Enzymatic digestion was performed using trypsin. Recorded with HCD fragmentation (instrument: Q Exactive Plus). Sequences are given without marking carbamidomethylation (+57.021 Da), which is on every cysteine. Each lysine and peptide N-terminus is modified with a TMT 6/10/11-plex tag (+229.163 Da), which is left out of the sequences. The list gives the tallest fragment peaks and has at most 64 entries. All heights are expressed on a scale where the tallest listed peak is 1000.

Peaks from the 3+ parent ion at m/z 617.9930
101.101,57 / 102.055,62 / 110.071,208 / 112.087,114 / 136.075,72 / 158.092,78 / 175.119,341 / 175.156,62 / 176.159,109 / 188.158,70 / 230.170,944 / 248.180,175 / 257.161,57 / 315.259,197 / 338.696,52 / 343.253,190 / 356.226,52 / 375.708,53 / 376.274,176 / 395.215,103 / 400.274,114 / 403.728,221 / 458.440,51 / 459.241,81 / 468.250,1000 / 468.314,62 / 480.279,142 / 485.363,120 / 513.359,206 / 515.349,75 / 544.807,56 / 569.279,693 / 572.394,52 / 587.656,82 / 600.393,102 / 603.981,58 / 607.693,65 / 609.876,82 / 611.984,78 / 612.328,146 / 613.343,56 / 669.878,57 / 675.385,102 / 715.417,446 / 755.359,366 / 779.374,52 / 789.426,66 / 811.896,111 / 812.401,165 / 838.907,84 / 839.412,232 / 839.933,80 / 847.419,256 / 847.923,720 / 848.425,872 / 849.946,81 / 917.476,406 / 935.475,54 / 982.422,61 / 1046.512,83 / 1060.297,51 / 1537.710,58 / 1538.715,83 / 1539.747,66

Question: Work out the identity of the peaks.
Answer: y1+ 175.119 | y4++ 403.728 | y5++ 468.250 | y7++ 569.279 | y11++ 755.359 | b1+ 343.253 | b2+ 400.274 | b3+ 513.359 | b4+ 600.393 | b5+ 715.417 | b7+ 917.476 | b8+ 1046.512 | y1-NH3+ 158.092 | y2-NH3+ 515.349 | y3-NH3+ 675.385 | y4-NH3+ 789.426 | y4-NH3++ 395.215 | y5-H2O++ 459.241 | a1+ 315.259 | a3+ 485.363 | a4+ 572.394 | precursor-H2O+++ 611.984 | Imm-E 102.055 | Imm-R-NH3 112.087 | tag ion 230.170

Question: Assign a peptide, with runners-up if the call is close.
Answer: LGLSDSDENCKR (prob. 99%)

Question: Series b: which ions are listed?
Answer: b1, b2, b3, b4, b5, b7 and b8.

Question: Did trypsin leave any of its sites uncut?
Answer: Total missed: 1 (after K11).